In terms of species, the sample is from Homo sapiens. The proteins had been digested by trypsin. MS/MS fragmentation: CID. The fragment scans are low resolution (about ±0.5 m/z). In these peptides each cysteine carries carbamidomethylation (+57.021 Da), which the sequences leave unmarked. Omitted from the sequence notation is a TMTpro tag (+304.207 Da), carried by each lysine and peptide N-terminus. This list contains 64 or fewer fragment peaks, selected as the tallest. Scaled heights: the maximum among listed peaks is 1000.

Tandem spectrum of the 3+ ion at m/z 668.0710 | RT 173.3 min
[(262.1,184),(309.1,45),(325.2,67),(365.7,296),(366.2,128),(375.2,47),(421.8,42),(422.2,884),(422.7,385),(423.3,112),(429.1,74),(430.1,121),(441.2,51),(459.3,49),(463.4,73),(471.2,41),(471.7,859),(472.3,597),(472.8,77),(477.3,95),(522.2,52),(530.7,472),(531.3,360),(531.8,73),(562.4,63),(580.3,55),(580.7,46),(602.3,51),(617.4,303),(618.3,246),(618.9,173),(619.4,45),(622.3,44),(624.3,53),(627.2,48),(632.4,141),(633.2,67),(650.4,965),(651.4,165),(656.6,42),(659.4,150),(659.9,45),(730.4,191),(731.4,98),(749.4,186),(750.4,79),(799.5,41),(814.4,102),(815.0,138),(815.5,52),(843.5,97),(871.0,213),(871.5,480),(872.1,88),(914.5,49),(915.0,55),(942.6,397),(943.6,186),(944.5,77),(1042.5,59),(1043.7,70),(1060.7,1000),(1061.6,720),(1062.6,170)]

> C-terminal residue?
R = arginine.

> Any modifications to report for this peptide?
No modification to report.

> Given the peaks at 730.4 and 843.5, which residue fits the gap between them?
The gap is 113.1, which matches leucine or isoleucine (L/I), residue mass 113.1.

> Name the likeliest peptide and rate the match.
SPQILVPTLFNLLSR
Confidence: almost certain, 99%

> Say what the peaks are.
y2	262.1
b4^2+	365.7
y3	375.2
b6^2+	471.7
y9^2+	530.7
y10^2+	580.3
y5	602.3
b3	617.4
b4	730.4
y6	749.4
y6 isotope	750.4
b12^2+	815.0
b5	843.5
b13^2+	871.5
b6	942.6
b6 isotope	943.6
y9	1060.7
y9 isotope	1061.6

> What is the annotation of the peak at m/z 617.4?
Ion: b3. m/z: 617.4. Corresponds to the first 3 residues (SPQ), charge 1+.

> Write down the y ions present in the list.
y2, y3, y5, y6, y9 and y10.